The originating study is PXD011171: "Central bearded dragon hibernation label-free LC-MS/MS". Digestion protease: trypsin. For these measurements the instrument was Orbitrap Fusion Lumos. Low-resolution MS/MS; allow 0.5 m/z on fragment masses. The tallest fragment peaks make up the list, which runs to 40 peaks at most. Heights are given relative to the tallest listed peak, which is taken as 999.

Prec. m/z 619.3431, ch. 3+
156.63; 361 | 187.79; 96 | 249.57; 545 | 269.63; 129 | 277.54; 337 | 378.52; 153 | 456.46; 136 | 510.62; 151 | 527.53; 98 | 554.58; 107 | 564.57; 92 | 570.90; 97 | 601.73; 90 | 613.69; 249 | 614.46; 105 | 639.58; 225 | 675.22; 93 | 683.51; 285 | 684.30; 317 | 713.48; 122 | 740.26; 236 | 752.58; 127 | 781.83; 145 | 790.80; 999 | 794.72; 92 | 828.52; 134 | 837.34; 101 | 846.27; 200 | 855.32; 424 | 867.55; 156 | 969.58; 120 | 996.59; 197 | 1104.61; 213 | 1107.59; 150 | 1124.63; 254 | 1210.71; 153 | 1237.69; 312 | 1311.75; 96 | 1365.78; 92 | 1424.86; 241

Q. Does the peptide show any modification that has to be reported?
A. Nope.

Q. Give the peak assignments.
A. 378.52 -> b3 | 510.62 -> y4 | 527.53 -> y13+++ | 613.69 -> precursor-H2O+++ | 639.58 -> y5 | 683.51 -> y11++ | 740.26 -> y12++ | 752.58 -> y6 | 790.80 -> y13++ | 794.72 -> b13++ | 846.27 -> y14-H2O++ | 855.32 -> y14++ | 867.55 -> y7 | 996.59 -> y8 | 1104.61 -> b9 | 1107.59 -> y9-NH3 | 1124.63 -> y9 | 1237.69 -> y10 | 1365.78 -> y11

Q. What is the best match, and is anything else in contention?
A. FETIKIQEDIEKLLH [high, 99%]

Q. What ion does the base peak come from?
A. Peak m/z 790.80 -> y13++: the last 13 residues (TIKIQEDIEKLLH), charge 2+.

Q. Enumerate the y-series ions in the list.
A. y4, y5, y6, y7, y8, y9, y10, y11, y12, y13 and y14.

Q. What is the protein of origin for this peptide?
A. Glutathione peroxidase (GPX1, A0A6J0T952), residues 203 to 217.

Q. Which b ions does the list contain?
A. b3, b9 and b13.